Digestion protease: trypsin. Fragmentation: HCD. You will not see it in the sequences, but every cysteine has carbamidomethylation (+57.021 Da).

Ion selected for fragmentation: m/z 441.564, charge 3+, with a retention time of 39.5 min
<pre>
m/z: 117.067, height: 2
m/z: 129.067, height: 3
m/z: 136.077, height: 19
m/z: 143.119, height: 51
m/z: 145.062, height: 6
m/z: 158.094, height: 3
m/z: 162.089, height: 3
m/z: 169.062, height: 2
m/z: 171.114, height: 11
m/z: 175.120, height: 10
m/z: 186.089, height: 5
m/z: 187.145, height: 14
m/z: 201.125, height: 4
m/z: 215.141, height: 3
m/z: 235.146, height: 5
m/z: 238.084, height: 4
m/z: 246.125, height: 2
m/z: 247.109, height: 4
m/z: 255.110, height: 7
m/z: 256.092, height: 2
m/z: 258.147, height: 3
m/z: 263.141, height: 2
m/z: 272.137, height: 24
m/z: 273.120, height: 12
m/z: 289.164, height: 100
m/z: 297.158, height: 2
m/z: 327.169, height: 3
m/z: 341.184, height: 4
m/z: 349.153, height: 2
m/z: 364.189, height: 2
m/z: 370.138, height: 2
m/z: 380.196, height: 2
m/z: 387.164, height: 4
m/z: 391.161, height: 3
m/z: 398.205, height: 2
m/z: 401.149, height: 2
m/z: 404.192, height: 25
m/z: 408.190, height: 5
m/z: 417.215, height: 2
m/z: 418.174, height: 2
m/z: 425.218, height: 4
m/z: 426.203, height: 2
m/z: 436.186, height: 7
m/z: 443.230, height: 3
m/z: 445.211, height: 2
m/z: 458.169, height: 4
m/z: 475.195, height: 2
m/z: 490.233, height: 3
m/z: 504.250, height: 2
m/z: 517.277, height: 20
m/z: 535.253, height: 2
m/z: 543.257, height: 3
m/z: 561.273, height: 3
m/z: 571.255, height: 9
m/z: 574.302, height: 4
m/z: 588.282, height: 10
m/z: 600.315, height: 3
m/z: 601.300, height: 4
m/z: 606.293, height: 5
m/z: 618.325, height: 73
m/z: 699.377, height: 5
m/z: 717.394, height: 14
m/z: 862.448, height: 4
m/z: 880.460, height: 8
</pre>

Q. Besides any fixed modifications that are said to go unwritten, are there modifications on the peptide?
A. No.

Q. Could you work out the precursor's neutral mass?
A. 1321.670 Da; that is (m/z − 1.00728) times 3.

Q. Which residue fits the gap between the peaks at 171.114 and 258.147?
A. A gap of 87.033 fits serine (S), residue mass 87.032.

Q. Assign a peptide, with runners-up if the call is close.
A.
- GLSGQYVTLDNR | 99%

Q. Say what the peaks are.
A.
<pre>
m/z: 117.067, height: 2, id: internal SG-CO
m/z: 129.067, height: 3, id: ?
m/z: 136.077, height: 19, id: Imm-Y
m/z: 143.119, height: 51, id: a(2)
m/z: 145.062, height: 6, id: internal SG
m/z: 158.094, height: 3, id: y(1)-NH3
m/z: 162.089, height: 3, id: ?
m/z: 169.062, height: 2, id: ?
m/z: 171.114, height: 11, id: b(2)
m/z: 175.120, height: 10, id: y(1)
m/z: 186.089, height: 5, id: internal GQ
m/z: 187.145, height: 14, id: internal TL-CO
m/z: 201.125, height: 4, id: internal LS
m/z: 215.141, height: 3, id: internal TL
m/z: 235.146, height: 5, id: internal YV-CO
m/z: 238.084, height: 4, id: ?
m/z: 246.125, height: 2, id: ?
m/z: 247.109, height: 4, id: ?
m/z: 255.110, height: 7, id: internal SGQ-H2O
m/z: 256.092, height: 2, id: ?
m/z: 258.147, height: 3, id: b(3)
m/z: 263.141, height: 2, id: internal YV
m/z: 272.137, height: 24, id: y(2)-NH3
m/z: 273.120, height: 12, id: internal SGQ
m/z: 289.164, height: 100, id: y(2)
m/z: 297.158, height: 2, id: b(4)-H2O
m/z: 327.169, height: 3, id: ?
m/z: 341.184, height: 4, id: ?
m/z: 349.153, height: 2, id: internal GQY
m/z: 364.189, height: 2, id: internal YVT
m/z: 370.138, height: 2, id: ?
m/z: 380.196, height: 2, id: ?
m/z: 387.164, height: 4, id: y(3)-NH3
m/z: 391.161, height: 3, id: ?
m/z: 398.205, height: 2, id: ?
m/z: 401.149, height: 2, id: ?
m/z: 404.192, height: 25, id: y(3)
m/z: 408.190, height: 5, id: ?
m/z: 417.215, height: 2, id: ?
m/z: 418.174, height: 2, id: ?
m/z: 425.218, height: 4, id: b(5)-H2O
m/z: 426.203, height: 2, id: b(5)-NH3
m/z: 436.186, height: 7, id: internal SGQY
m/z: 443.230, height: 3, id: b(5)
m/z: 445.211, height: 2, id: ?
m/z: 458.169, height: 4, id: ?
m/z: 475.195, height: 2, id: ?
m/z: 490.233, height: 3, id: ?
m/z: 504.250, height: 2, id: ?
m/z: 517.277, height: 20, id: y(4)
m/z: 535.253, height: 2, id: ?
m/z: 543.257, height: 3, id: ?
m/z: 561.273, height: 3, id: ?
m/z: 571.255, height: 9, id: ?
m/z: 574.302, height: 4, id: ?
m/z: 588.282, height: 10, id: b(6)-H2O
m/z: 600.315, height: 3, id: y(5)-H2O
m/z: 601.300, height: 4, id: y(5)-NH3
m/z: 606.293, height: 5, id: b(6)
m/z: 618.325, height: 73, id: y(5)
m/z: 699.377, height: 5, id: y(6)-H2O
m/z: 717.394, height: 14, id: y(6)
m/z: 862.448, height: 4, id: y(7)-H2O
m/z: 880.460, height: 8, id: y(7)
</pre>

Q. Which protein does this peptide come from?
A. Protocadherin-20 (PCDH20, Q8N6Y1), residues 125 to 136.

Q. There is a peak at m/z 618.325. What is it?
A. The ion y(5) accounts for m/z 618.325: the last 5 residues (TLDNR), charge 1+.